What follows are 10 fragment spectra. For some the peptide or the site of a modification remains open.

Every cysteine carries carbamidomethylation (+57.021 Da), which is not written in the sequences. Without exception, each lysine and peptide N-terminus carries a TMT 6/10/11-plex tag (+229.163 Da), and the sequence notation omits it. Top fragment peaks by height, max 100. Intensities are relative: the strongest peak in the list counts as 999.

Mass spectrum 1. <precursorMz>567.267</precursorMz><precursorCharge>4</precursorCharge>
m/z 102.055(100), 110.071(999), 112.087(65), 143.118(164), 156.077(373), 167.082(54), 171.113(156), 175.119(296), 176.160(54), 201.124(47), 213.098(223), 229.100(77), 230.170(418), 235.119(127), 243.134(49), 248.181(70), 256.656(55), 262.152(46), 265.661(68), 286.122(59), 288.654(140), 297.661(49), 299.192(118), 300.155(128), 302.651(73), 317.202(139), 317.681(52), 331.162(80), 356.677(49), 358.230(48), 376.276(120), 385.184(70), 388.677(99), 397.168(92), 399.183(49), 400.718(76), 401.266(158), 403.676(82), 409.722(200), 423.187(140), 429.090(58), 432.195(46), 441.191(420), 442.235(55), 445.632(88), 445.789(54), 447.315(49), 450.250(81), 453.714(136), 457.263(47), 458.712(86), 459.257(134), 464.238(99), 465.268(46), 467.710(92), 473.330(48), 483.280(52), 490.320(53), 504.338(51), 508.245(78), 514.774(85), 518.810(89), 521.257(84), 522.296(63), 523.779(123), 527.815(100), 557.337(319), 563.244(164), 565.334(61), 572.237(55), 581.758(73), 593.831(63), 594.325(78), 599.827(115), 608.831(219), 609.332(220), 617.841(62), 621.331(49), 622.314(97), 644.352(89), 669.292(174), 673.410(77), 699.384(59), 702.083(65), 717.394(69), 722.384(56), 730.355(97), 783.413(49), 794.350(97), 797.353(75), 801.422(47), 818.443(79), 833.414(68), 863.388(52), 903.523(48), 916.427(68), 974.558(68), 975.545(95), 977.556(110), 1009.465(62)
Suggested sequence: SM[+15.9949]GTGDSAGLEVPSS[+79.9663]PHRR (0.95)
Chemical formula: C86[13C]4H150N28[15N]O35PS; Theoretical neutral mass: 2265.0412 Da
Labelled peaks: 102.055 -> Imm-E; 110.071 -> Imm-H; 112.087 -> Imm-R-NH3; 175.119 -> y(1); 230.170 -> whole tag; 300.155 -> internal GLE; 317.202 -> b(1); 317.681 -> y(5)-H3PO4++; 409.722 -> y(7)-H3PO4++; 457.263 -> b(3)-CH4SO; 458.712 -> y(7)++; 459.257 -> y(8)-H3PO4++; 464.238 -> b(2); 508.245 -> y(8)++; 521.257 -> b(3); 523.779 -> y(9)-H3PO4++; 565.334 -> y(4); 608.831 -> y(11)-H3PO4++; 609.332 -> y(11)-H3PO4++ isotope; 622.314 -> b(4); 644.352 -> y(12)-H3PO4++; 730.355 -> b(6)-CH4SO; 794.350 -> b(6); 818.443 -> y(7)-H3PO4; 863.388 -> b(7)-H2O; 916.427 -> y(7)

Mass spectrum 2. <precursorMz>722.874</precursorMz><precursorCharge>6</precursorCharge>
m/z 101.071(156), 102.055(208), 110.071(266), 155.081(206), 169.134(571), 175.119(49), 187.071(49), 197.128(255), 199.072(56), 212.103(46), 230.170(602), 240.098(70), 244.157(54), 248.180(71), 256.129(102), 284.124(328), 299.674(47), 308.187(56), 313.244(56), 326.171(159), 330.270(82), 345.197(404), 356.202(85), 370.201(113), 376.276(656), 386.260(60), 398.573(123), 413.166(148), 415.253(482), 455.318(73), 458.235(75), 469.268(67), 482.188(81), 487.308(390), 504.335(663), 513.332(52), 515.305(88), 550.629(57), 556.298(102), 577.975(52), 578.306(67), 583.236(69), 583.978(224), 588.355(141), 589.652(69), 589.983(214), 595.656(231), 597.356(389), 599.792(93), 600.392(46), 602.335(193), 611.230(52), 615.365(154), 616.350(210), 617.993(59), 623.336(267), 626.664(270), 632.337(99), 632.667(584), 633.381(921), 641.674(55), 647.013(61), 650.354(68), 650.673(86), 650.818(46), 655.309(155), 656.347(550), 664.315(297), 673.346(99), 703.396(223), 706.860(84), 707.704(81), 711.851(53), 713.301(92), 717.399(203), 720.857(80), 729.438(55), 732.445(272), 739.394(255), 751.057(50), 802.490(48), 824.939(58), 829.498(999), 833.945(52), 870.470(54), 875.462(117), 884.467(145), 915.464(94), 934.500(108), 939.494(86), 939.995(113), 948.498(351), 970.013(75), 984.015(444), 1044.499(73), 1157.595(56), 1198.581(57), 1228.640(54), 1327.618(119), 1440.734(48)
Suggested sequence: NGLS[+79.9663]HPKPDSSSTQAPGEESETEKEIPVEQK (0.50)
Labelled peaks: 101.071 -> Imm-Q; 102.055 -> Imm-E; 110.071 -> Imm-H; 230.170 -> whole tag; 244.157 -> y(2)-NH3++; 284.124 -> internal PGE; 308.187 -> y(3)-H2O++; 326.171 -> internal PVE; 376.276 -> y(1); 413.166 -> internal PGEE; 415.253 -> y(5)++; 487.308 -> y(2)-NH3; 504.335 -> y(2); 588.355 -> internal TEK; 600.392 -> internal KEI; 615.365 -> y(3)-H2O; 616.350 -> y(3)-NH3; 633.381 -> y(3); 717.399 -> internal ETEK; 729.438 -> internal EKEI; 732.445 -> y(4); 829.498 -> y(5)

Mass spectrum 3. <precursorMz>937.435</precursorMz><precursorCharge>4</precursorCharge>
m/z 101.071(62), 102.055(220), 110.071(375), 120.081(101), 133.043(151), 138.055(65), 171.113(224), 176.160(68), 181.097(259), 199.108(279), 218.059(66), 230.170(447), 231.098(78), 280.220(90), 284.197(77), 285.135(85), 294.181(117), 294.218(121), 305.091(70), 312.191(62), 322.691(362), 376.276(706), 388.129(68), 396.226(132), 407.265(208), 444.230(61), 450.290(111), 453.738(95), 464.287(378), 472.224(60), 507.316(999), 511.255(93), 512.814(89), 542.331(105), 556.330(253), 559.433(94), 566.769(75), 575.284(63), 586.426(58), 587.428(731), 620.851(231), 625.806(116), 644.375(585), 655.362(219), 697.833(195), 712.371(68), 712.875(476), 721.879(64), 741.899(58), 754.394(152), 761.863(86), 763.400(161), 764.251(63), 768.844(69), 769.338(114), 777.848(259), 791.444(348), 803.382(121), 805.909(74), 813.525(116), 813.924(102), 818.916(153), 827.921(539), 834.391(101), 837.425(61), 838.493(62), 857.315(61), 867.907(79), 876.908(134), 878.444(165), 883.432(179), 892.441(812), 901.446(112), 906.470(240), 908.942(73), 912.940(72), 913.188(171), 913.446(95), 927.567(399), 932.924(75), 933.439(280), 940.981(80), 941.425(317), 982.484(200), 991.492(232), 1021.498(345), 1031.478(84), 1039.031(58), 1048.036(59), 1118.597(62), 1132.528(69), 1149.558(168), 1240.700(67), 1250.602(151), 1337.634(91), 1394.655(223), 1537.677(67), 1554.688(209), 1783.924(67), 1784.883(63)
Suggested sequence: KPENPSES[+79.9663]DTEEPTICGSTQDDFHMK (0.98)
Chemical formula: C146[13C]12H248N36[15N]3O59PS2; Theoretical neutral mass: 3745.7097 Da; Protein match: Bq135360 (Saal1, Q7TP01); Taxon: Rattus norvegicus
Labelled peaks: 101.071 -> Imm-Q; 102.055 -> Imm-E; 110.071 -> Imm-H; 120.081 -> Imm-F; 133.043 -> Imm-C(cam); 171.113 -> internal PT-CO; 181.097 -> internal PT-H2O; 199.108 -> internal PT; 218.059 -> internal CG; 230.170 -> whole tag; 231.098 -> internal TE; 285.135 -> internal FH; 294.181 -> internal PTI-H2O; 294.218 -> b(1)++; 305.091 -> internal CGS; 312.191 -> internal PTI; 322.691 -> y(3)++; 376.276 -> y(1); 396.226 -> y(4)++; 407.265 -> b(3)++; 453.738 -> y(5)++; 464.287 -> b(4)++; 472.224 -> internal PTIC; 507.316 -> y(2); 511.255 -> y(6)++; 512.814 -> b(5)++; 556.330 -> b(6)++; 559.433 -> a(1); 566.769 -> y(7)-NH3++; 575.284 -> y(7)++; 587.428 -> b(1); 620.851 -> b(7)++; 625.806 -> y(8)++; 644.375 -> y(3); 655.362 -> b(8)-H3PO4++; 697.833 -> y(10)++; 712.875 -> b(9)-H3PO4++; 761.863 -> b(9)++; 763.400 -> b(10)-H3PO4++; 768.844 -> y(11)-H2O++; 769.338 -> y(11)-NH3++; 777.848 -> y(11)++; 791.444 -> y(4); 803.382 -> b(10)-H2O++; 813.525 -> b(3); 827.921 -> b(11)-H3PO4++; 834.391 -> y(12)++; 867.907 -> b(11)-H2O++; 876.908 -> b(11)++; 892.441 -> b(12)-H3PO4++; 906.470 -> y(5); 912.940 -> precursor-H3PO4++++; 913.188 -> precursor-H3PO4++++ isotope; 913.446 -> precursor-H3PO4++++ 2nd isotope; 927.567 -> b(4); 932.924 -> precursor-H2O++++; 933.439 -> y(14)++; 941.425 -> b(12)++; 991.492 -> b(14)-H3PO4++; 1021.498 -> y(6); 1031.478 -> b(14)-H2O++; 1048.036 -> b(15)-H3PO4++; 1132.528 -> y(7)-NH3; 1149.558 -> y(7); 1240.700 -> b(7); 1250.602 -> y(8); 1337.634 -> y(9); 1394.655 -> y(10); 1554.688 -> y(11)

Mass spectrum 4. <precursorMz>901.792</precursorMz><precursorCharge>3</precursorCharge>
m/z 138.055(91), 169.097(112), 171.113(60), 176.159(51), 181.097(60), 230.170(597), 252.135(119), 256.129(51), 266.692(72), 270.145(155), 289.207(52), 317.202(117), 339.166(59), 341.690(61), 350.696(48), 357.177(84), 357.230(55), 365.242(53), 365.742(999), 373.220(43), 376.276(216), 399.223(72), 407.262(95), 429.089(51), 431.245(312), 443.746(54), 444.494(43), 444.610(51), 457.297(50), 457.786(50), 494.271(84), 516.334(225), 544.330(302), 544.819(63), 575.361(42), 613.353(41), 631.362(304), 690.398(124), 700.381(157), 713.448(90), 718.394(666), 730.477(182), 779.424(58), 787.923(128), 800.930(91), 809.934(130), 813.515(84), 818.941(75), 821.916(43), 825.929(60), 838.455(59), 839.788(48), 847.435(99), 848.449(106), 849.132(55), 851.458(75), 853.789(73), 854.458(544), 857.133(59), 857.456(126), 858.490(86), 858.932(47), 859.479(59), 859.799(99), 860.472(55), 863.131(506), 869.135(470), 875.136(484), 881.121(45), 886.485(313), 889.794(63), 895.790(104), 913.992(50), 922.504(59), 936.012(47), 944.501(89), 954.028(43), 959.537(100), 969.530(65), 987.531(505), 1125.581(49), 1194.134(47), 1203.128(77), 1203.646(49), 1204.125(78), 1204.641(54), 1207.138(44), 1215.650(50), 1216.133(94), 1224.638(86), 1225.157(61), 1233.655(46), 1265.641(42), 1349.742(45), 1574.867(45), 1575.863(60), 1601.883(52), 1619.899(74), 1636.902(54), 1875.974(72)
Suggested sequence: SNISSPATPTASSSSSTT[+79.9663]PTRK (0.98)
Chemical formula: C103[13C]8H190N29[15N]2O44P; Theoretical neutral mass: 2702.3530 Da
Labelled peaks: 169.097 -> internal PA; 230.170 -> whole tag; 252.135 -> internal PAT-H2O; 256.129 -> internal SPA; 266.692 -> y(2)++; 270.145 -> internal PAT; 289.207 -> a(1); 317.202 -> b(1); 357.177 -> internal SPAT; 357.230 -> y(4)-NH3++; 365.742 -> y(4)++; 376.276 -> y(1); 407.262 -> y(5)-H3PO4++; 431.245 -> b(2); 457.786 -> y(6)-H3PO4++; 516.334 -> a(3); 544.330 -> b(3); 544.819 -> y(8)-H3PO4++; 613.353 -> b(4)-H2O; 631.362 -> b(4); 690.398 -> a(5); 700.381 -> b(5)-H2O; 713.448 -> y(4)-NH3; 718.394 -> b(5); 730.477 -> y(4); 809.934 -> y(14)-H3PO4++; 813.515 -> y(5)-H3PO4; 858.490 -> a(7); 869.135 -> precursor-H3PO4+++; 886.485 -> b(7); 895.790 -> precursor-H2O+++; 944.501 -> y(17)-H3PO4++; 959.537 -> a(8); 987.531 -> b(8)

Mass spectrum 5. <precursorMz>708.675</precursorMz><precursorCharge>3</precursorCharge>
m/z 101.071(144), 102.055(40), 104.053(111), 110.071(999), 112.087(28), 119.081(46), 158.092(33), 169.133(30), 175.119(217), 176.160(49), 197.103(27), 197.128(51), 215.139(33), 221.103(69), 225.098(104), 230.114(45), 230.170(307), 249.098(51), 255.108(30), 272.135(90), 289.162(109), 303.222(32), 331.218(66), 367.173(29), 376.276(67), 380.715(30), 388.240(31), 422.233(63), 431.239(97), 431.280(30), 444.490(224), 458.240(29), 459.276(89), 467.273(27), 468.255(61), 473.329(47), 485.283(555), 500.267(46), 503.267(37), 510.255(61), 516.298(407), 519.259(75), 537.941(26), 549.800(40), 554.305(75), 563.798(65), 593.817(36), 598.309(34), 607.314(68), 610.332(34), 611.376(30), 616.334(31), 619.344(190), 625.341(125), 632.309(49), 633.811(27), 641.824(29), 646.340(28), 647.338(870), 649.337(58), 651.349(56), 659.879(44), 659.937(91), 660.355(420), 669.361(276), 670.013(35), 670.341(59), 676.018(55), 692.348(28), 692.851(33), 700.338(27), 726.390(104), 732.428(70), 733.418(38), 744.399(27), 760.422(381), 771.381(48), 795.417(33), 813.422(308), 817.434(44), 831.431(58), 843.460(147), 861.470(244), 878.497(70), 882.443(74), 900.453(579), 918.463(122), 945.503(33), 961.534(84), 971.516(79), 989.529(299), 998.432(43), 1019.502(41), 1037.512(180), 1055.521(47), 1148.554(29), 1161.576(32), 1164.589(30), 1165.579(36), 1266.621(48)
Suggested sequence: TGAGMITQHSSTAS[+79.9663]PVNR (0.85) / TGAGMITQHSS[+79.9663]TASPVNR (0.05)
The peaks do not settle the modification site.
Chemical formula: C81[13C]4H144N26[15N]O32PS; Theoretical neutral mass: 2123.0034 Da
Labelled peaks (first sequence): 101.071 -> Imm-Q; 104.053 -> Imm-M; 110.071 -> Imm-H; 112.087 -> Imm-R-NH3; 158.092 -> y(1)-NH3; 169.133 -> internal PV-CO; 175.119 -> y(1); 197.103 -> internal HS-CO; 197.128 -> internal PV; 215.139 -> internal IT; 225.098 -> internal HS; 230.114 -> internal TQ; 230.170 -> whole tag; 272.135 -> y(2)-NH3; 289.162 -> y(2); 303.222 -> a(1); 331.218 -> b(1); 367.173 -> internal TQH; 388.240 -> b(2); 431.280 -> a(3); 459.276 -> b(3); 467.273 -> y(4)-H2O; 468.255 -> y(4)-NH3; 485.283 -> y(4); 516.298 -> b(4); 519.259 -> y(10)-H3PO4++; 554.305 -> y(5)-H3PO4; 563.798 -> b(9)++; 598.309 -> b(10)-H2O++; 607.314 -> b(10)++; 619.344 -> a(5); 625.341 -> y(6)-H3PO4; 633.811 -> y(12)-H3PO4++; 641.824 -> b(11)-H2O++; 647.338 -> b(5); 676.018 -> precursor-H3PO4+++; 692.348 -> b(12)-H2O++; 692.851 -> b(12)-H2O++ isotope; 726.390 -> y(7)-H3PO4; 732.428 -> a(6); 760.422 -> b(6); 771.381 -> b(14)-H3PO4++; 813.422 -> y(8)-H3PO4; 843.460 -> b(7)-H2O; 861.470 -> b(7); 900.453 -> y(9)-H3PO4; 961.534 -> a(8); 971.516 -> b(8)-H2O; 989.529 -> b(8); 998.432 -> y(9); 1037.512 -> y(10)-H3PO4; 1165.579 -> y(11)-H3PO4; 1266.621 -> y(12)-H3PO4

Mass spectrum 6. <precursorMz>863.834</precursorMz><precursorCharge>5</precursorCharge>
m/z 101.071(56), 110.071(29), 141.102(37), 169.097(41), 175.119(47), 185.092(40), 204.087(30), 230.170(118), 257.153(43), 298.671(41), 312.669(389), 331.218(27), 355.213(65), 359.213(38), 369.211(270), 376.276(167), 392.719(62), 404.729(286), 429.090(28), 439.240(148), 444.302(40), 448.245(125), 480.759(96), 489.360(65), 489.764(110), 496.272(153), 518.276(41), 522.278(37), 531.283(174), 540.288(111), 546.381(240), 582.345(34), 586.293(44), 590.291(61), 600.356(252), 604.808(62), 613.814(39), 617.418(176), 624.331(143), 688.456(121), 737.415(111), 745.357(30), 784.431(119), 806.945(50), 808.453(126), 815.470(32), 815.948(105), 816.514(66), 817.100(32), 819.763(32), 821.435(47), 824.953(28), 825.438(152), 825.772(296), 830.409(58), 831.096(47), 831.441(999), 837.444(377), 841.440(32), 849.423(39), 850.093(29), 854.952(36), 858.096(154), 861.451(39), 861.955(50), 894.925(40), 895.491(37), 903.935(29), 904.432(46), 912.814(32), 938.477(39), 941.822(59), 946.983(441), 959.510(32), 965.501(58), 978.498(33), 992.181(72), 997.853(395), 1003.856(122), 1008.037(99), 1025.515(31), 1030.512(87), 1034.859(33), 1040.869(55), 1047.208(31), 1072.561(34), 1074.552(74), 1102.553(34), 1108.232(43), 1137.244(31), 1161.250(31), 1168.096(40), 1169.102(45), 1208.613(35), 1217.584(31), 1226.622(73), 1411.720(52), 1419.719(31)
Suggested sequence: EHQLAST[+79.9663]TEPASSSRPPSQPPVPRPEHCEGAAAGLK (0.25) / EHQLAS[+79.9663]TTEPASSSRPPSQPPVPRPEHCEGAAAGLK (0.15) / EHQLASTTEPASSS[+79.9663]RPPSQPPVPRPEHCEGAAAGLK (0.15) / EHQLASTTEPAS[+79.9663]SSRPPSQPPVPRPEHCEGAAAGLK (0.15)
The peaks do not settle the modification site.
Labelled peaks (first sequence): 101.071 -> Imm-Q; 110.071 -> Imm-H; 230.170 -> whole tag; 312.669 -> b(3)++; 331.218 -> a(1); 359.213 -> b(1); 369.211 -> b(4)++; 376.276 -> y(1); 404.729 -> b(5)++; 439.240 -> b(6)-H2O++; 448.245 -> b(6)++; 489.360 -> y(2); 489.764 -> b(7)-H3PO4++; 496.272 -> b(2); 540.288 -> b(8)-H3PO4++; 546.381 -> y(3); 586.293 -> internal PASSSR; 604.808 -> b(9)-H3PO4++; 617.418 -> y(4); 624.331 -> b(3); 688.456 -> y(5); 737.415 -> b(4); 808.453 -> b(5); 816.514 -> y(7); 861.451 -> y(14)++; 861.955 -> y(14)++ isotope; 895.491 -> b(6); 959.510 -> y(16)++; 1003.856 -> y(27)+++; 1008.037 -> y(17)++; 1208.613 -> b(9)-H3PO4

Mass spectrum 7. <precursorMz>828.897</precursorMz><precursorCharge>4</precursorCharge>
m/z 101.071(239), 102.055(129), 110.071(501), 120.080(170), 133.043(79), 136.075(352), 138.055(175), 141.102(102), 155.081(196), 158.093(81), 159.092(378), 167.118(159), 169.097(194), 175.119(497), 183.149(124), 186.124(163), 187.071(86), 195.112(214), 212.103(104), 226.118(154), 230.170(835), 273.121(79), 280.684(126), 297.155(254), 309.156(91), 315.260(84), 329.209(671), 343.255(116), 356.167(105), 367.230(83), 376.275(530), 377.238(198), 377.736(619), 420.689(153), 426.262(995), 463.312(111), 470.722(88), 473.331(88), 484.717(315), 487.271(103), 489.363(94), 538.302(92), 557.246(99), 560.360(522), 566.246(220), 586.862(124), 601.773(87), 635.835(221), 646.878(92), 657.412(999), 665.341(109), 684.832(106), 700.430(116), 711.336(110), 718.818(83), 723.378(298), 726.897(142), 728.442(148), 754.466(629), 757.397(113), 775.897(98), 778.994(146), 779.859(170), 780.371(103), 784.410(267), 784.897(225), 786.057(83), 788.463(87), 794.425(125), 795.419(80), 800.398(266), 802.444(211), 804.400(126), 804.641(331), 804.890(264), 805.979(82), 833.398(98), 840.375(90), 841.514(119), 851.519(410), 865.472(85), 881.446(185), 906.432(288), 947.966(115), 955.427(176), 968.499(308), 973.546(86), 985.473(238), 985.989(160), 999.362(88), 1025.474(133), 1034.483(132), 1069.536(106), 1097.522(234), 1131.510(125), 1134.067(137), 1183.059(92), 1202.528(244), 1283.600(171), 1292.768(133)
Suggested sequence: FPVREDLS[+79.9663]DVT[+79.9663]DEDTGPAQPPPPSK (0.85)
Chemical formula: C133[13C]8H222N32[15N]2O53P2; Theoretical neutral mass: 3311.5406 Da; Protein match: Rab-like protein 6 (Rabl6, A6JT87); Taxon: Rattus norvegicus
Labelled peaks: 101.071 -> Imm-Q; 102.055 -> Imm-E; 120.080 -> Imm-F; 226.118 -> internal GPA; 230.170 -> whole tag; 280.684 -> y(3)++; 297.155 -> internal PAQ; 329.209 -> y(4)++; 376.275 -> y(1); 377.238 -> b(1); 377.736 -> y(5)++; 426.262 -> y(6)++; 463.312 -> y(2); 487.271 -> b(6)++; 560.360 -> y(3); 635.835 -> b(9)-H3PO4++; 657.412 -> y(4); 684.832 -> b(9)++; 754.466 -> y(5); 804.400 -> precursor-H3PO4++++; 833.398 -> b(12)-H3PO4++; 851.519 -> y(6); 955.427 -> b(14)-H3PO4++

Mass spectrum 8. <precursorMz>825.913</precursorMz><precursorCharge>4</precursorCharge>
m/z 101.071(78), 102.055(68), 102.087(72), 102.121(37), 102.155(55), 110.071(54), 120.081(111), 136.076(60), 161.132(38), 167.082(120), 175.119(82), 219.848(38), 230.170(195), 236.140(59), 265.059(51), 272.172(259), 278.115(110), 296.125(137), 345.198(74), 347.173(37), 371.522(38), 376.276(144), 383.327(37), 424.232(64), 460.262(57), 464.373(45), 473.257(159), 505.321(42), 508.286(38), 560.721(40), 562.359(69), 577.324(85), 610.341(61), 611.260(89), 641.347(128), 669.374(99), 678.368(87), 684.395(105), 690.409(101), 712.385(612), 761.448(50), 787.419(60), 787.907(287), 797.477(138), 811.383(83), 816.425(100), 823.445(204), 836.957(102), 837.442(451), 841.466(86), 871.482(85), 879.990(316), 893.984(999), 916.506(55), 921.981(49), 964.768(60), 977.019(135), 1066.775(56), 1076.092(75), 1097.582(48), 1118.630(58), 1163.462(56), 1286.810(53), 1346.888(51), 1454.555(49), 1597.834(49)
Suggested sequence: FAELPEFRPEEVLPS[+79.9663]PTLQSLATS[+79.9663]PR (0.80) / FAELPEFRPEEVLPS[+79.9663]PTLQS[+79.9663]LATSPR (0.10) / FAELPEFRPEEVLPS[+79.9663]PTLQSLAT[+79.9663]SPR (0.05)
The peaks do not settle the modification site.
Protein match: Protein capicua homolog (Cic, A0A8I6APH0); Taxon: Rattus norvegicus
Labelled peaks (first sequence): 101.071 -> Imm-Q; 102.055 -> Imm-E; 120.081 -> Imm-F; 175.119 -> y(1); 230.170 -> whole tag; 272.172 -> y(2); 577.324 -> b(3); 610.341 -> b(8)++; 611.260 -> y(5); 690.409 -> b(4); 787.907 -> b(11)++; 811.383 -> y(7); 837.442 -> b(12)++; 841.466 -> y(8)-H3PO4; 893.984 -> b(13)++; 916.506 -> b(6); 977.019 -> b(15)-H3PO4++; 1076.092 -> b(17)-H3PO4++

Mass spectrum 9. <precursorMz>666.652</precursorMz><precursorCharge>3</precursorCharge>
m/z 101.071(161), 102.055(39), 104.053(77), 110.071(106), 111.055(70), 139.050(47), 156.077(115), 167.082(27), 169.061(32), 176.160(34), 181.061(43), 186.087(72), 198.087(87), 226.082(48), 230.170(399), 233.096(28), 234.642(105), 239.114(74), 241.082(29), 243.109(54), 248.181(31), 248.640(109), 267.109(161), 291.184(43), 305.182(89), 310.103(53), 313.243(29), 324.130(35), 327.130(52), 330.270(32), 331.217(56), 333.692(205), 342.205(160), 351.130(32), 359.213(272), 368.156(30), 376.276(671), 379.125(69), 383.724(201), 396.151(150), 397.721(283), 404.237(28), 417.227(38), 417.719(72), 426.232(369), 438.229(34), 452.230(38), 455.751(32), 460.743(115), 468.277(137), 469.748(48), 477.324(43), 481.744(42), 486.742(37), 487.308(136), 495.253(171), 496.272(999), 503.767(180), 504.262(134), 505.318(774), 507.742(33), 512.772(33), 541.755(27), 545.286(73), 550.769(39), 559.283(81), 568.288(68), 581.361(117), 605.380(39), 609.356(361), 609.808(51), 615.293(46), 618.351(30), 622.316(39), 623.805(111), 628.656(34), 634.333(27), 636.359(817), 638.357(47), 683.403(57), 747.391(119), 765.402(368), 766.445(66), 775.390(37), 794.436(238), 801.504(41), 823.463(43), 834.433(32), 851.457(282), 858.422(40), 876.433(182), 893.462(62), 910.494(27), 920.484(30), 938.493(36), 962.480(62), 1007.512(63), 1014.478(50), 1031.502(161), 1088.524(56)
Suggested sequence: EHLGQGSS[+79.9663]QEMEK (0.98)
Chemical formula: C74[13C]8H135N20[15N]2O31PS; Theoretical neutral mass: 1996.9331 Da; Protein match: Secretogranin-2 (Scg2, P10362); Taxon: Rattus norvegicus
Labelled peaks: 101.071 -> Imm-Q; 102.055 -> Imm-E; 104.053 -> Imm-M; 110.071 -> Imm-H; 186.087 -> internal GQ; 230.170 -> whole tag; 243.109 -> internal GQG; 248.640 -> b(2)++; 305.182 -> b(3)++; 331.217 -> a(1); 333.692 -> b(4)++; 359.213 -> b(1); 376.276 -> y(1); 397.721 -> b(5)++; 417.227 -> b(6)-H2O++; 417.719 -> b(6)-NH3++; 426.232 -> b(6)++; 438.229 -> y(5)-H2O++; 460.743 -> b(7)-H2O++; 468.277 -> a(2); 469.748 -> b(7)++; 481.744 -> y(6)-H3PO4++; 487.308 -> y(2)-H2O; 496.272 -> b(2); 504.262 -> b(8)-H3PO4++; 505.318 -> y(2); 568.288 -> b(9)-H3PO4++; 581.361 -> a(3); 609.356 -> b(3); 618.351 -> y(3)-H2O; 636.359 -> y(3); 747.391 -> y(4)-H2O; 765.402 -> y(4); 766.445 -> a(5); 794.436 -> b(5); 823.463 -> a(6); 834.433 -> b(6)-NH3; 851.457 -> b(6); 876.433 -> y(5)-NH3; 893.462 -> y(5); 910.494 -> a(7); 920.484 -> b(7)-H2O; 938.493 -> b(7); 962.480 -> y(6)-H3PO4; 1007.512 -> b(8)-H3PO4

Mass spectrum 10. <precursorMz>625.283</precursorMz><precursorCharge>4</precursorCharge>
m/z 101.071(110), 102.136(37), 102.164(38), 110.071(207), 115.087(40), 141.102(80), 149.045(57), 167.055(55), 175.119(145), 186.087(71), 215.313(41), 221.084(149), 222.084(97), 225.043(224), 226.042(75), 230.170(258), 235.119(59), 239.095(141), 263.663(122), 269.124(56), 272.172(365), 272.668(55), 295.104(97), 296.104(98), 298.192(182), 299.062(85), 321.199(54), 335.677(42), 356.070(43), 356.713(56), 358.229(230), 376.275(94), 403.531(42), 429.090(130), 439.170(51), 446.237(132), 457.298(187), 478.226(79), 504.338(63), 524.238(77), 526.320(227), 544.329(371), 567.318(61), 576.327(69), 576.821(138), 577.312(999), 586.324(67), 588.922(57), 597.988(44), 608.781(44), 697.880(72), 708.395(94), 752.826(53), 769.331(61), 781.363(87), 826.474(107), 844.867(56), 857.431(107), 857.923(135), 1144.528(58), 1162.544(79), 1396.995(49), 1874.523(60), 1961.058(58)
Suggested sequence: QVSPAGGAQCAPHETHSDS[+79.9663]PR (0.98)
Chemical formula: C96[13C]4H158N32[15N]O38PS; Theoretical neutral mass: 2497.1008 Da; Protein match: Major facilitator superfamily domain-containing protein 6 (Mfsd6, A6INV8); Taxon: Rattus norvegicus
Labelled peaks: 101.071 -> Imm-Q; 110.071 -> Imm-H; 175.119 -> y(1); 186.087 -> internal AGG; 230.170 -> whole tag; 272.172 -> y(2); 358.229 -> b(1); 439.170 -> y(3); 457.298 -> b(2); 524.238 -> y(9)-H3PO4++; 526.320 -> b(3)-H2O; 544.329 -> b(3); 781.363 -> y(7)-H3PO4; 844.867 -> y(16)-H3PO4++

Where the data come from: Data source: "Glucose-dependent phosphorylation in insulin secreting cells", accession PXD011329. The sample originates from Rattus norvegicus. The proteins were cleaved with trypsin. Spectrometer: LTQ Orbitrap Elite.